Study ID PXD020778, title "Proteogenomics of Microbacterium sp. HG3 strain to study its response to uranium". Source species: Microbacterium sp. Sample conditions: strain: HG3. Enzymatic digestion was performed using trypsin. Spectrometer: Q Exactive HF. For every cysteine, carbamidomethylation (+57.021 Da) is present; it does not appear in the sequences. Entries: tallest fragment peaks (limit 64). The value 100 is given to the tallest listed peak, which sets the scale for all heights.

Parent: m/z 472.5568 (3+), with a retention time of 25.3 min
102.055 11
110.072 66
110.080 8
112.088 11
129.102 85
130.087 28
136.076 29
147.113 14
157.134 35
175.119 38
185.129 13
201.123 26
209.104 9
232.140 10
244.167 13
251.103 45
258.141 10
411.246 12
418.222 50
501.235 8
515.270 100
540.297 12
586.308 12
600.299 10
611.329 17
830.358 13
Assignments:
imm. E 102.055
imm. R-17 112.088
y1 175.119
y2 232.140
y4(2+) 258.141
y3 418.222
b5 501.235
y4 515.270
y5 586.308
b6 600.299
b8 830.358
Ranking:
  AKGEDVDDAPWGR | 98%
Mods: none
Elemental formula: C60H90N18O22
Precursor mass error: +0.6 ppm
Bond coverage: 7 of 12
Neutral mass: 1414.649 Da